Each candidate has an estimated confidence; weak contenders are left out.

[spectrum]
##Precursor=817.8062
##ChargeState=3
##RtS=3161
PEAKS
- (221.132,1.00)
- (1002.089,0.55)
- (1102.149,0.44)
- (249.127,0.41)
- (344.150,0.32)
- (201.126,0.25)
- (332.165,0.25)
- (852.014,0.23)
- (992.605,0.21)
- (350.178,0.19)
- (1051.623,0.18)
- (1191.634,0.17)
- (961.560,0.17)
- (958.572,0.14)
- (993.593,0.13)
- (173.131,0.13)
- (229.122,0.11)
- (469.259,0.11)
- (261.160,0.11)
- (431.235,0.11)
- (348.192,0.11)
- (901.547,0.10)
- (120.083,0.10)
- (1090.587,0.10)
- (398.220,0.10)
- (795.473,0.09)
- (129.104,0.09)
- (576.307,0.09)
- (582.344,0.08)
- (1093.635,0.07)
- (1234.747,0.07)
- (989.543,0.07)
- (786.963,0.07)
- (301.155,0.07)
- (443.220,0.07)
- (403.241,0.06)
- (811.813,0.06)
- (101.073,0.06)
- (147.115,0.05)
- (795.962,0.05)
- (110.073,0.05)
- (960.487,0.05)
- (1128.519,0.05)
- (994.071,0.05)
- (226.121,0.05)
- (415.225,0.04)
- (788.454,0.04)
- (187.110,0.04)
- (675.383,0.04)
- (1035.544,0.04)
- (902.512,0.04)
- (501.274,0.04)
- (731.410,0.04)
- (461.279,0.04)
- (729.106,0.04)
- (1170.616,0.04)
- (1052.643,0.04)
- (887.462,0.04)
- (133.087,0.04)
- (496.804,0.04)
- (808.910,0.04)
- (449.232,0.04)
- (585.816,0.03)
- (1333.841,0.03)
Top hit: TFTVSNVIQQVNKPTLVIAHNK
Reliability: very strong, 99%
Formula: C110H183N31O32
Monoisotopic mass: 2450.3645 Da
Bond coverage: 14 of 21
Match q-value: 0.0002
From protein: UvrABC system protein B (uvrB, A0AAW9JXL0)
Organism: Carnobacterium maltaromaticum
Measured neutral mass: 2450.397 Da
Fragment ions: 147.115 y1; 261.160 y2; 398.220 y3; 469.259 y4; 582.344 y5; 992.605 y9; 496.804 y9²⁺; 1234.747 y11; 795.473 y14²⁺; 852.014 y15²⁺; 901.547 y16²⁺; 958.572 y17²⁺; 1002.089 y18²⁺; 1051.623 y19²⁺; 1102.149 y20²⁺; 249.127 b2; 350.178 b3; 129.104 y1-H2O; 786.963 y14-NH3²⁺; 1093.635 y20-NH3²⁺; 332.165 b3-H2O; 431.235 b4-H2O; 221.132 a2; 173.131 int. TV-CO; 187.110 int. VS; 201.126 int. TV; 301.155 int. VSN; 101.073 Imm-Q; 110.073 Imm-H; 120.083 Imm-F
Further peaks fit a co-eluting peptide: DIDVTTSNLVDISNK [z=2] - 229.122 b2; 344.150 b3; 348.192 y3; 443.220 b4; 461.279 y4; 576.307 y5; 902.512 y8; 989.543 y9; 1090.587 y10; 1191.634 y11

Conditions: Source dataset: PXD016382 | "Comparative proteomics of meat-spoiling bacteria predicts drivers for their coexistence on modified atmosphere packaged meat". Experimental condition: material: bacterial cells; medium: meat simulation medium; time: exponential growth phase. Proteolytic enzyme: trypsin. Setup: Q Exactive HF-X, HCD.